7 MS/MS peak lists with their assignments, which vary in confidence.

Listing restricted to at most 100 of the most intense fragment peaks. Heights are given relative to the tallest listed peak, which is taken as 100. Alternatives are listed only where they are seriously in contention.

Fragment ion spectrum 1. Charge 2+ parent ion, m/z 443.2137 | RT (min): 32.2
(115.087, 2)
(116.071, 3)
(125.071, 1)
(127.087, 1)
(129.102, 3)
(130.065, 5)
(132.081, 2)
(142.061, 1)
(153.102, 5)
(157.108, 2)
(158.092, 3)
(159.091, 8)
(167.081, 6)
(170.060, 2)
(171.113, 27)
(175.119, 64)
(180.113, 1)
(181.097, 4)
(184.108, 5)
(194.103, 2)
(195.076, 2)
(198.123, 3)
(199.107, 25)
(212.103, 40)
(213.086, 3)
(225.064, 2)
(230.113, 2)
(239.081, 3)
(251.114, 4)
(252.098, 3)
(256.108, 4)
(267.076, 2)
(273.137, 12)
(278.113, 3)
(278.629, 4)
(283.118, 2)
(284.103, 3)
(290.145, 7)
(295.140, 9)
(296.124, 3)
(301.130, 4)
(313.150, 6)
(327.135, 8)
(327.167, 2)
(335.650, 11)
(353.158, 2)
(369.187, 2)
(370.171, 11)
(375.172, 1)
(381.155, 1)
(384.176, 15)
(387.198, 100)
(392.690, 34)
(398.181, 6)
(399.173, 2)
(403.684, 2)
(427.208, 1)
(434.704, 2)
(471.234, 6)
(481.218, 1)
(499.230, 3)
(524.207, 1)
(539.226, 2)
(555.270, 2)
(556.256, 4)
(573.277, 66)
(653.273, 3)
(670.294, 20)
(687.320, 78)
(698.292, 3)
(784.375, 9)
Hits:
* TPNWPDR (99%)
Molecular formula: C39H56N12O12
Theoretical neutral mass: 884.4141 Da
Species: Homo sapiens
Neutral mass: 884.413 Da
Residues whose order the peaks leave open: none
Peak assignments: y1 at 175.119, y2 at 290.145, y3 at 387.198, y4 at 573.277, y5 at 687.320, y6 at 784.375, y6++ at 392.690, b2 at 199.107, b3 at 313.150, b4 at 499.230, y1-H2O at 157.108, y1-NH3 at 158.092, y3-H2O at 369.187, y3-NH3 at 370.171, y4-H2O at 555.270, y4-NH3 at 556.256, y4-NH3++ at 278.629, y5-NH3 at 670.294, y5-NH3++ at 335.650, y6-NH3++ at 384.176, b2-H2O at 181.097, b3-H2O at 295.140, b3-NH3 at 296.124, b4-H2O at 481.218, a2 at 171.113, a4 at 471.234, prec-NH3++ at 434.704, PN-CO internal at 184.108, PN internal at 212.103, PD internal at 213.086, NW internal at 301.130, PNW internal at 398.181, Imm-W at 159.091

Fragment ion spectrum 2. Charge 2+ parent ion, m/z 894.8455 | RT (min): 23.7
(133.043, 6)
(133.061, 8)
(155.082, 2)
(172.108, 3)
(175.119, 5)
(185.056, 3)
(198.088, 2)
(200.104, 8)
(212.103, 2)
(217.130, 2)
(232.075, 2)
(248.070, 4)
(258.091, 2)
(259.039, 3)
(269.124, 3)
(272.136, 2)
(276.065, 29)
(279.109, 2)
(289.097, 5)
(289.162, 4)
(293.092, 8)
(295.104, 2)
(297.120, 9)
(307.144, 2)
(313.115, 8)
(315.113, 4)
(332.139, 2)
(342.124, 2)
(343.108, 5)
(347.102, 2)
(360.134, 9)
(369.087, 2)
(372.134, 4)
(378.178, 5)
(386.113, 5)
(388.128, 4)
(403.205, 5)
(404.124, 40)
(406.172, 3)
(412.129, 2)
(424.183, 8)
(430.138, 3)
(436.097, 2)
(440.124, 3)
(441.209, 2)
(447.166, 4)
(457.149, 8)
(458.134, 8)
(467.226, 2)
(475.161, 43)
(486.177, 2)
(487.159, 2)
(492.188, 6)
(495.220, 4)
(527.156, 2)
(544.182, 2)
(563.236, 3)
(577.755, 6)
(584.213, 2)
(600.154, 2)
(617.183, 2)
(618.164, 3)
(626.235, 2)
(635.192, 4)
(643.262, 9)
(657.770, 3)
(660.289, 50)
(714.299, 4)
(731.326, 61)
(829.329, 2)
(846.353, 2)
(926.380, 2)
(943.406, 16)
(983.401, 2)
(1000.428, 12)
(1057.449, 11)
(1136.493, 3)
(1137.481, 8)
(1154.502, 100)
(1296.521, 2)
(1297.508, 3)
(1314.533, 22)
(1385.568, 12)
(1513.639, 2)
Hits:
* DC[Carbamidomethyl]QAC[Carbamidomethyl]PGGPDAPC[Carbamidomethyl]NNR (99%)
Molecular formula: C67H105N25O27S3
Theoretical neutral mass: 1787.6774 Da
Species: Homo sapiens
Neutral mass: 1787.676 Da
Residues whose order the peaks leave open: D1-C2
Peak assignments: y1 at 175.119, y2 at 289.162, y3 at 403.205, y4 at 563.236, y5 at 660.289, y6 at 731.326, y7 at 846.353, y8 at 943.406, y9 at 1000.428, y10 at 1057.449, y11 at 1154.502, y11++ at 577.755, y12 at 1314.533, y12++ at 657.770, y13 at 1385.568, y14 at 1513.639, b2 at 276.065, b3 at 404.124, b4 at 475.161, b5 at 635.192, y2-NH3 at 272.136, y5-NH3 at 643.262, y6-NH3 at 714.299, y7-NH3 at 829.329, y8-NH3 at 926.380, y9-NH3 at 983.401, y11-H2O at 1136.493, y11-NH3 at 1137.481, y12-H2O at 1296.521, y12-NH3 at 1297.508, b3-H2O at 386.113, b4-H2O at 457.149, b4-NH3 at 458.134, b5-H2O at 617.183, b5-NH3 at 618.164, a2 at 248.070, a4 at 447.166, PG internal at 155.082, QA-CO internal at 172.108, QA internal at 200.104, PGG internal at 212.103, AC[Carbamidomethyl] internal at 232.075, C[Carbamidomethyl]P internal at 258.091, C[Carbamidomethyl]Q internal at 289.097, C[Carbamidomethyl]PG internal at 315.113, C[Carbamidomethyl]QA internal at 360.134, PC[Carbamidomethyl]N internal at 372.134, PGGPD internal at 424.183, PC[Carbamidomethyl]NN internal at 486.177, PGGPDA internal at 495.220, Imm-C(cam) at 133.043

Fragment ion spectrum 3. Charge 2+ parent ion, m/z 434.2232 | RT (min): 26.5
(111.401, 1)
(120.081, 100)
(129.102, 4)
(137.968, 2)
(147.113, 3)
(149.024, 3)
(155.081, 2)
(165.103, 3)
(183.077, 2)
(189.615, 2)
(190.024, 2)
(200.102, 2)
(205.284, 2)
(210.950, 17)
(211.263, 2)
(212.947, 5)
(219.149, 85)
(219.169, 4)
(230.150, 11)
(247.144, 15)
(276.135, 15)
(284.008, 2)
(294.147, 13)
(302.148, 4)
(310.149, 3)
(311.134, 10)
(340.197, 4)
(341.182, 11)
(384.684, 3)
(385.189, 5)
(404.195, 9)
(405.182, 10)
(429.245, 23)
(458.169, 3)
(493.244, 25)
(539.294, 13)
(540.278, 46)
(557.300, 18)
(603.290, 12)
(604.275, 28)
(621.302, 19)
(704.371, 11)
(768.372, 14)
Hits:
* VFQAQM[Oxidation]K (99%)
Molecular formula: C38H62N10O11S
Theoretical neutral mass: 866.4320 Da
Species: Homo sapiens
Neutral mass: 866.432 Da
Residues whose order the peaks leave open: A4-Q5
Peak assignments: y1 at 147.113, y2 at 294.147, y4 at 493.244, y5 at 621.302, y6 at 768.372, y6++ at 384.684, b2 at 247.144, y1-H2O at 129.102, y2-CH4SO at 230.150, y2-H2O at 276.135, y3-H2O at 404.195, y3-NH3 at 405.182, y4-CH4SO at 429.245, y5-CH4SO at 557.300, y5-NH3 at 604.275, y6-CH4SO at 704.371, a2 at 219.149, QA internal at 200.102, Imm-F at 120.081

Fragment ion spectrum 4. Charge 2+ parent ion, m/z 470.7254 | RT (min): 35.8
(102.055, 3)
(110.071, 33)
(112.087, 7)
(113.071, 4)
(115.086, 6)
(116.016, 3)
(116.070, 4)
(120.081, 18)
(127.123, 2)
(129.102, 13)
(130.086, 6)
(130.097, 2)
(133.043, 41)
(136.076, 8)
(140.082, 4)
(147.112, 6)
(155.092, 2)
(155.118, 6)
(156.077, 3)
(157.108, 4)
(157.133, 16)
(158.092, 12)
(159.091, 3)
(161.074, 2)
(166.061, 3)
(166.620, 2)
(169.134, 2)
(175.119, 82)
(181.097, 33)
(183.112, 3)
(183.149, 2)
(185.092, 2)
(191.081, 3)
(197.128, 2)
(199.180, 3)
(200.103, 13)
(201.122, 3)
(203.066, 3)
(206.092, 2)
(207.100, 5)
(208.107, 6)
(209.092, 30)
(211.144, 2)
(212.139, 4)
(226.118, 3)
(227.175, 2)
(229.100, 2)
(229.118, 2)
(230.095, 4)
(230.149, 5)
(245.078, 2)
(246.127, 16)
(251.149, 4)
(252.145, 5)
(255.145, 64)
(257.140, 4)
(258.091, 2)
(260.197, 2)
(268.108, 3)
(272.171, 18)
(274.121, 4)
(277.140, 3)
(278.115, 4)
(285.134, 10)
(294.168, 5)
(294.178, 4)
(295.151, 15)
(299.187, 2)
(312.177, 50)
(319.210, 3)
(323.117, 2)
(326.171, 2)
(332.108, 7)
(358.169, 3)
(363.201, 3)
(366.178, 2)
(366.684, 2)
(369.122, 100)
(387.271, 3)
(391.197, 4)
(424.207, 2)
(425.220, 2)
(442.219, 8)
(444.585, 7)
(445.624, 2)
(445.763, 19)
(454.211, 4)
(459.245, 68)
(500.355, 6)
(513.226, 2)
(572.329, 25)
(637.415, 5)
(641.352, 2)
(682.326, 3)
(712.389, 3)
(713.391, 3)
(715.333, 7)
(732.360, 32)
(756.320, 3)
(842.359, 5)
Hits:
* [Gln->pyro-Glu]-QPC[Carbamidomethyl]LFHR (99%)
Molecular formula: C42H61N13O10S
Theoretical neutral mass: 939.4385 Da
Species: Homo sapiens
Neutral mass: 939.436 Da
Residues whose order the peaks leave open: Q1-P2
Peak assignments: y1 at 175.119, y2 at 312.177, y3 at 459.245, y4 at 572.329, y5 at 732.360, y5++ at 366.684, b2 at 209.092, b3 at 369.122, y1-H2O at 157.108, y1-NH3 at 158.092, y2-H2O at 294.168, y2-NH3 at 295.151, y3-NH3 at 442.219, y5-NH3 at 715.333, y5-NH3++ at 358.169, b2-H2O at 191.081, a2 at 181.097, PC[Carbamidomethyl]-CO internal at 230.095, C[Carbamidomethyl]L-CO internal at 246.127, FH-CO internal at 257.140, PC[Carbamidomethyl] internal at 258.091, C[Carbamidomethyl]L internal at 274.121, FH internal at 285.134, Imm-H at 110.071, Imm-R-NH3 at 112.087, Imm-F at 120.081, Imm-C(cam) at 133.043

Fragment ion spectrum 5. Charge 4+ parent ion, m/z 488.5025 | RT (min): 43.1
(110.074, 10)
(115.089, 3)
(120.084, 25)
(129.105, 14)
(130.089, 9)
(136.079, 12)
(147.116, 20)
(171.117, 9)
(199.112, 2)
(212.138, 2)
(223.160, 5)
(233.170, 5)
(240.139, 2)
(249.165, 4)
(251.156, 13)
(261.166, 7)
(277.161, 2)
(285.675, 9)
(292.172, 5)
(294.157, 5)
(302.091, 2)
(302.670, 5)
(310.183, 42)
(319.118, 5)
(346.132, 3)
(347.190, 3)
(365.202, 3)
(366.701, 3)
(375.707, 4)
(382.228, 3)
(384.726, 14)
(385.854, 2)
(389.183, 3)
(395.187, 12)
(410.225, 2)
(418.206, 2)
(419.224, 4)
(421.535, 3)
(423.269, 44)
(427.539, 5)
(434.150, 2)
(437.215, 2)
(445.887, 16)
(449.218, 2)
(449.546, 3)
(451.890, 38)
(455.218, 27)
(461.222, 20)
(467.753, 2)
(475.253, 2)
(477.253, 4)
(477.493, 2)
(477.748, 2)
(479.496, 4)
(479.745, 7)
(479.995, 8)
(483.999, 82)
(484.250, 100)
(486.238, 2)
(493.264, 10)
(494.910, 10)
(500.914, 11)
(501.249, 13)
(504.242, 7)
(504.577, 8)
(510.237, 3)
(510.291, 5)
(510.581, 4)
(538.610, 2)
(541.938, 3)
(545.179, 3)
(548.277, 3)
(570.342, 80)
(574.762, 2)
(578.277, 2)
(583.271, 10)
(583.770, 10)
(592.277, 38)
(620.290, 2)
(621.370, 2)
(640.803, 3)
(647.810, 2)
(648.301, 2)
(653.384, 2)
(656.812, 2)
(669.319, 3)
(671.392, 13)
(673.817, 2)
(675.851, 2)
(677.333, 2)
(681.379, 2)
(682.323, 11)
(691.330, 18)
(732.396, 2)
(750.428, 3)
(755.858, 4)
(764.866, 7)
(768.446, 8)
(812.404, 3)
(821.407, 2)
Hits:
* RLEETDESQLERLYK[Acetyl] (25%)
* [Acetyl]-RLEETDESQLERLYK (15%)
Neutral mass: 1949.981 Da
Peak assignments (best match): y4 at 621.370, y5 at 750.428, y5++ at 375.707, y5-H2O at 732.396, y5-H2O++ at 366.701, b10-H2O++ at 592.277, b11-H2O++ at 656.812, prec-H2O++++ at 483.999, prec-NH3++++ at 484.250

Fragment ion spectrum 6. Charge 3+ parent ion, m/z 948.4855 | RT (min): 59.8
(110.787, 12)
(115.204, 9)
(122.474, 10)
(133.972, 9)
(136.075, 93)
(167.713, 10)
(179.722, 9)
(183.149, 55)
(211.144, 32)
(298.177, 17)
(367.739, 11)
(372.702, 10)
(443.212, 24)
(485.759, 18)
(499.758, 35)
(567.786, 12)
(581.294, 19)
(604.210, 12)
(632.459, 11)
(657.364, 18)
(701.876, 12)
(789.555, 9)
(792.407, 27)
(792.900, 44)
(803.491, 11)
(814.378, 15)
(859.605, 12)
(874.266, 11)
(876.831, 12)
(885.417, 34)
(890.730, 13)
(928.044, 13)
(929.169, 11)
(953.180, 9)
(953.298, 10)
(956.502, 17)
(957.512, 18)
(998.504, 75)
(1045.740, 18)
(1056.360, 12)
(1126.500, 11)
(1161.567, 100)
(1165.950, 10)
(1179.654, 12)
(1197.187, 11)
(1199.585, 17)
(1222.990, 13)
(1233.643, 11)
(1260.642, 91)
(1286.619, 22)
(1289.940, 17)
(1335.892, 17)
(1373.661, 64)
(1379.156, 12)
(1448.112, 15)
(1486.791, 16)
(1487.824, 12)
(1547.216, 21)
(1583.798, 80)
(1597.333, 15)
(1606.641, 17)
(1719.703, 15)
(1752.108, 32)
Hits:
* PFFIHN[Deamidated]GAIYVPLSSNEADIYSFLK (90%)
Molecular formula: C136H195N29O38
Theoretical neutral mass: 2842.4218 Da
Species: Homo sapiens
Neutral mass: 2842.435 Da
Residues whose order the peaks leave open: P1-G7, P12-L13, N16-E17, A18-I20, Y21-K25
Peak assignments: y5 at 657.364, y8 at 956.502, y10 at 1199.585, y11 at 1286.619, y12 at 1373.661, y14 at 1583.798, y14++ at 792.407, b7 at 814.378, b8 at 885.417, b8++ at 443.212, b9 at 998.504, b9++ at 499.758, b10 at 1161.567, b10++ at 581.294, b11 at 1260.642, PL-CO internal at 183.149, PL internal at 211.144, PLS internal at 298.177, Imm-Y at 136.075, y8 13C at 957.512

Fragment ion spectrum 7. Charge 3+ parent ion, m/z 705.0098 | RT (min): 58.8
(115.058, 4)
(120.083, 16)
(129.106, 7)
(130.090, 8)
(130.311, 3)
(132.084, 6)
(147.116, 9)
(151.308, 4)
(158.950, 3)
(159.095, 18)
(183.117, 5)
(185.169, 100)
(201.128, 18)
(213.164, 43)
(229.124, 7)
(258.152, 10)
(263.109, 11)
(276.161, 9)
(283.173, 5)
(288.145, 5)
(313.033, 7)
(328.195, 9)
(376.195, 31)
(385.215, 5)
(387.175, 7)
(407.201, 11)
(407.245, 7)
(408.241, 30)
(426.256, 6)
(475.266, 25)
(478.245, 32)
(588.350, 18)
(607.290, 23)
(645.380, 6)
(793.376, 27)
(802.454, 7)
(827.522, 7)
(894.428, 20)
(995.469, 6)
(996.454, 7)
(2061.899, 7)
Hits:
* [Carbamyl]-VIFDIVDLC[Carbamidomethyl]TTWEAMEK (60%)
* VDFTEEEISNM[Oxidation]RKELEK (5%)
Neutral mass: 2112.008 Da
Peak assignments (best match): y3 at 407.201, y8 at 995.469, Imm-F at 120.083

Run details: Taxonomy: Homo sapiens. Proteins were digested with trypsin. Fragmentation was carried out by HCD.